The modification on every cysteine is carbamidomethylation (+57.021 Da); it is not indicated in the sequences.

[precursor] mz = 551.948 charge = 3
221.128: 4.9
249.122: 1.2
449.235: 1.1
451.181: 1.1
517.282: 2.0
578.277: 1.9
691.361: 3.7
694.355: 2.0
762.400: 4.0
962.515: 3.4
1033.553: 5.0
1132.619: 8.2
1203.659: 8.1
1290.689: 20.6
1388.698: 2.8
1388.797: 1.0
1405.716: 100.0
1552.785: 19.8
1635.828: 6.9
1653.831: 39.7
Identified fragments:
y3+: 449.235
y4+: 578.277
y5+: 691.361
y6+: 762.400
y7+: 962.515
y8+: 1033.553
y8++: 517.282
y9+: 1132.619
y10+: 1203.659
y11+: 1290.689
y12+: 1405.716
y13+: 1552.785
b2+: 249.122
b4+: 451.181
y12-NH3+: 1388.698
y12-H2O++: 694.355
a2+: 221.128
prec+: 1653.831
Proposed sequence: TFDSAVAK(lac)ALEHHR, probability 0.75
Neutral mass: 1652.822 Da

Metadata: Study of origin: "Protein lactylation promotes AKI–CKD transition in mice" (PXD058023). The sample analysed here came from Mus musculus. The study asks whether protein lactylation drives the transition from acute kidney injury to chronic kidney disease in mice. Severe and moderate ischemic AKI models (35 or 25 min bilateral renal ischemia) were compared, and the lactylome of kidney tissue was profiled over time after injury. Conditions of this sample: material: kidney. The protease used was trypsin. Acquisition instrument: timsTOF Pro. Fragments with a clear isotope pattern were recalculated as singly charged ions.